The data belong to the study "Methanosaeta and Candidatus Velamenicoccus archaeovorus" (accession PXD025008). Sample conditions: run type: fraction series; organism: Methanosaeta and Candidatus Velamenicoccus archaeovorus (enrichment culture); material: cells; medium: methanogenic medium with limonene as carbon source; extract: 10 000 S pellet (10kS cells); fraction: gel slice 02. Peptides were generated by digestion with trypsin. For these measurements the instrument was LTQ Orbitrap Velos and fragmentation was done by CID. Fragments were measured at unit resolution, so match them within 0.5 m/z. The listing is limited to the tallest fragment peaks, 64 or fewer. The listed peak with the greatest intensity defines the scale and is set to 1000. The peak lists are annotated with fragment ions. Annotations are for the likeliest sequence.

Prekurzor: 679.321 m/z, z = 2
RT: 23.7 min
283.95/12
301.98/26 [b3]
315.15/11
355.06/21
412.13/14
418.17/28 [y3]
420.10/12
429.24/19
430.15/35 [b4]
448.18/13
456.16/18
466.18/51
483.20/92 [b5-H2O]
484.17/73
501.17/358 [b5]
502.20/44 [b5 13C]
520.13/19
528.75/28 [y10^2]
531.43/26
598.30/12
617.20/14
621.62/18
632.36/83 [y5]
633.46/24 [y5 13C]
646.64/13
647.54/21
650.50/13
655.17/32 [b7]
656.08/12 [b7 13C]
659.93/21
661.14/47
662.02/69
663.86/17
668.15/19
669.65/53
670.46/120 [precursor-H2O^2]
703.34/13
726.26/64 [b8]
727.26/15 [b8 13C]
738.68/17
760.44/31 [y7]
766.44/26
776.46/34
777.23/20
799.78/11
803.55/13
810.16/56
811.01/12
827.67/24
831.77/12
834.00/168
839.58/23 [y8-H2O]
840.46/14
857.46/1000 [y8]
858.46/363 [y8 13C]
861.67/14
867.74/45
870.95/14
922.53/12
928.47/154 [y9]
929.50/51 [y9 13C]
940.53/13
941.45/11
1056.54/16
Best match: DGEQAPGATLNER (0.99)
Modified residues: none | Theoretical neutral mass: 1356.6270 Da | Precursor neutral mass: 1356.627 Da | Order not fixed by the main ion series: D1-E3, T9-L10, N11-R13